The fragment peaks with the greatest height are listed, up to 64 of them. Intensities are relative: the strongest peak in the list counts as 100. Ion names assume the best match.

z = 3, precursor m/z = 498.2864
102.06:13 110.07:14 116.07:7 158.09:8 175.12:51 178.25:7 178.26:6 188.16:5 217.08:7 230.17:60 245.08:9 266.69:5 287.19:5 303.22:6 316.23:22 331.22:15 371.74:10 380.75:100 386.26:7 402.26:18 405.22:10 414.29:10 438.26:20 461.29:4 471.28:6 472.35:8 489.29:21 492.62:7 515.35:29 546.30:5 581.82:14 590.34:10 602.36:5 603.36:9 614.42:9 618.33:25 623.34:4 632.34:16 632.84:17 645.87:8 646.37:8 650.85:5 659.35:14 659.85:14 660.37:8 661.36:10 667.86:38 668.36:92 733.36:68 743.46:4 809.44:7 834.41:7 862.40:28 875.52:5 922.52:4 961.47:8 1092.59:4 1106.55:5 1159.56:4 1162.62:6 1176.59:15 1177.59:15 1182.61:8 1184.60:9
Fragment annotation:
imm E	102.06
y1-NH3+	158.09
y1+	175.12
internal SE	217.08
intact tag	230.17
internal ED	245.08
y2++	266.69
a1+	303.22
y3++	316.23
b1+	331.22
y4-H2O++	371.74
y4++	380.75
b2+	402.26
y5++	438.26
a3+	461.29
b3-H2O+	471.28
b3+	489.29
y2-NH3+	515.35
y7++	546.30
y8++	581.82
a4+	590.34
y3-NH3+	614.42
b4+	618.33
b5+	733.36
y4-NH3+	743.46
a6+	834.41
b6+	862.40
y5+	875.52
b7+	961.47
y8+	1162.62
Candidate: [TMT6plex]-TASEDEVK[TMT6plex]R
Assignment confidence: high
PTMs: a TMT 6/10/11-plex tag on the N-terminus and a TMT 6/10/11-plex tag on K8 | Molecular formula: C57[13C]8H111N15[15N]2O22 | Theoretical neutral mass: 1491.8299 Da | Precursor mass error: +5.0 ppm | Bond coverage: 8 of 8 | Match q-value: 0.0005 | From protein: Ribosome-recycling factor (frr, B8FRG2) | Taxon: Desulfitobacterium hafniense | Precursor neutral mass: 1491.837 Da | Termini: one end was not made by the enzyme | Stretches of unproven order: none

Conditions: Derived from Desulfitobacterium hafniense DCB-2. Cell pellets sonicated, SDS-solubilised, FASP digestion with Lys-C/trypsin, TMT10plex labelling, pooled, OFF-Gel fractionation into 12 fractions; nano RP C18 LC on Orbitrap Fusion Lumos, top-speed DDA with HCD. Enzyme: trypsin. Setup: Orbitrap Fusion Lumos, HCD.